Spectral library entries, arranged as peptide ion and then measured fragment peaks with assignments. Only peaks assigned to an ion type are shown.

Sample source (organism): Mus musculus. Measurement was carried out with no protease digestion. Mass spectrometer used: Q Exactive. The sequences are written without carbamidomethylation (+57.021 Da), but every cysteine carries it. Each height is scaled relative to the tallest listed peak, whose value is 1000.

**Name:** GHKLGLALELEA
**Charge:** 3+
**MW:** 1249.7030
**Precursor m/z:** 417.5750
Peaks
[919.532,1000][b9] [102.055,728][imm(E)]
[201.086,527][y2-H2O] [790.492,441][b8]
[677.408,340][b7] [762.497,335][a8]
[891.533,263][a9] [243.133,218][int. LE]
[901.522,191][b9-H2O] [195.087,187][b2]
[1032.610,169][b10] [215.139,137][int. LE-CO]
[157.133,136][int. LA-CO] [649.416,127][a7]
[606.371,120][b6] [185.128,110][int. LA]
[110.071,98][imm(H)] [436.268,95][b4]
[1004.618,91][a10]
P(correct): 0.99